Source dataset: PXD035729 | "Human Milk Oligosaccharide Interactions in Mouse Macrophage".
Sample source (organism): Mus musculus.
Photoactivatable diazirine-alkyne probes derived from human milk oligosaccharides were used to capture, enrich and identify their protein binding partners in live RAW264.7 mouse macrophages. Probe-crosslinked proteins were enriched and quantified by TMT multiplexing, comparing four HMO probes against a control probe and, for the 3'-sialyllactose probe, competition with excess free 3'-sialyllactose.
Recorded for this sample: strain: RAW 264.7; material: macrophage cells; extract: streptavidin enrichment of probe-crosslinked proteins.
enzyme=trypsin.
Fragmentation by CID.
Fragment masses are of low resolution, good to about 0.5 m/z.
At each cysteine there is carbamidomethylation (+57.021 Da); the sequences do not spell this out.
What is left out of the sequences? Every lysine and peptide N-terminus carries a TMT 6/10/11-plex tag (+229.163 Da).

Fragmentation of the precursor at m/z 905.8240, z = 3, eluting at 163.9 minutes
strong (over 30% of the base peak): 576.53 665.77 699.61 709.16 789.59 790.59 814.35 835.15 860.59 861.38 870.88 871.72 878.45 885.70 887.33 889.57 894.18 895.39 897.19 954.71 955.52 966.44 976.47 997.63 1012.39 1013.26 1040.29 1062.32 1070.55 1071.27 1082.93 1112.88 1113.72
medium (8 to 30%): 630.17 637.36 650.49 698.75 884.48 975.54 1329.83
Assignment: LNVTSTWNLASPLLSVN[+0.9840]VDGTQR
How sure: tentative
Competing matches: LNVTSTWN[+0.9840]LASPLLSVNVDGTQR (speculative); LN[+0.9840]VTSTWNLASPLLSVNVDGTQR (speculative); LNVTSTWNLASPLLSVNVDGTQ[+0.9840]R (speculative)
The doubt is over which residue is modified.
Fragment annotation (best match):
- 576.53: y5
- 630.17: b9^2+
- 650.49: y12^2+
- 709.16: b11^2+
- 790.59: y7
- 814.35: b13^2+
- 870.88: b14^2+
- 889.57: y8
- 976.47: y9
- 1012.39: b17-H2O^2+
- 1329.83: b10